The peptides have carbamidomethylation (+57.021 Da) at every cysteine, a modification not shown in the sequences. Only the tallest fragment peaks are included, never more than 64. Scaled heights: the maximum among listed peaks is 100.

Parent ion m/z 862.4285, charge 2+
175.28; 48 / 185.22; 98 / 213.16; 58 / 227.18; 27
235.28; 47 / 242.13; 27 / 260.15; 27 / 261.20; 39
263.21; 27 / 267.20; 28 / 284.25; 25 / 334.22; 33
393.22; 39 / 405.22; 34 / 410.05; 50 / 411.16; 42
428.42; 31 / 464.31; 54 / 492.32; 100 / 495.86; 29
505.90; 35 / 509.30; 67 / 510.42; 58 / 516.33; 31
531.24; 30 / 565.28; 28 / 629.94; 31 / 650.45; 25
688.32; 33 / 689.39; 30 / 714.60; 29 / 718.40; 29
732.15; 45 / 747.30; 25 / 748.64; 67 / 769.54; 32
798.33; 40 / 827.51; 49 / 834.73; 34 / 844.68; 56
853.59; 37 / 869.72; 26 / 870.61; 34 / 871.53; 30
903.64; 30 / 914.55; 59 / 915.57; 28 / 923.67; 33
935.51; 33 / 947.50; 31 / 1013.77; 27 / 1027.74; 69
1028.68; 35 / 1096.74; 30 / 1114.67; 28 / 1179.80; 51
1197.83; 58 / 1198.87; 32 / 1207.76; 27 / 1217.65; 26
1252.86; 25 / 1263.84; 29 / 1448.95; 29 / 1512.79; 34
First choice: DNPTVGLLSIGEEDHK
Confidence in the match: 90%
Next best: -
Mods: none; Elemental formula: C73H118N20O28; Monoisotopic mass: 1722.8424 Da; Precursor error: +0.0 ppm; Matched intensity: 24%; Backbone bonds with an ion: 7 of 15; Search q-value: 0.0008; Protein's organism: Deinococcus radiodurans; Neutral mass: 1722.842 Da
Assigned peaks:
175.28; 48 = ? / 185.22; 98 = ? / 213.16; 58 = b2-NH3 / 227.18; 27 = ?
235.28; 47 = ? / 242.13; 27 = ? / 260.15; 27 = ? / 261.20; 39 = ?
263.21; 27 = ? / 267.20; 28 = y2-NH3 / 284.25; 25 = y2 / 334.22; 33 = ?
393.22; 39 = ? / 405.22; 34 = ? / 410.05; 50 = ? / 411.16; 42 = ?
428.42; 31 = b4 / 464.31; 54 = ? / 492.32; 100 = ? / 495.86; 29 = ?
505.90; 35 = ? / 509.30; 67 = b5-H2O / 510.42; 58 = ? / 516.33; 31 = ?
531.24; 30 = ? / 565.28; 28 = ? / 629.94; 31 = ? / 650.45; 25 = ?
688.32; 33 = ? / 689.39; 30 = ? / 714.60; 29 = y6 / 718.40; 29 = ?
732.15; 45 = ? / 747.30; 25 = ? / 748.64; 67 = ? / 769.54; 32 = ?
798.33; 40 = ? / 827.51; 49 = y7 / 834.73; 34 = ? / 844.68; 56 = ?
853.59; 37 = parent-H2O 2+ / 869.72; 26 = ? / 870.61; 34 = ? / 871.53; 30 = ?
903.64; 30 = ? / 914.55; 59 = y8 / 915.57; 28 = y8 M+1 / 923.67; 33 = ?
935.51; 33 = ? / 947.50; 31 = ? / 1013.77; 27 = ? / 1027.74; 69 = y9
1028.68; 35 = y9 M+1 / 1096.74; 30 = ? / 1114.67; 28 = ? / 1179.80; 51 = ?
1197.83; 58 = y11 / 1198.87; 32 = y11 M+1 / 1207.76; 27 = ? / 1217.65; 26 = ?
1252.86; 25 = ? / 1263.84; 29 = ? / 1448.95; 29 = ? / 1512.79; 34 = ?

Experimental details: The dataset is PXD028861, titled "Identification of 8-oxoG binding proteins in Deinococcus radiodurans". Species sampled: Deinococcus radiodurans R1 = ATCC 13939 = DSM 20539. Conditions of this sample: strain: R1 (ATCC 13939); material: whole-cell lysate; genotype: wild type; treatment: 8-oxoG-modified RNA bait; medium: TGY; time: harvested at OD600 0.8; extract: RNA affinity pull-down eluate. The digestion used trypsin. The experiment used HCD for fragmentation. Fragments were measured at unit resolution, so match them within 0.5 m/z.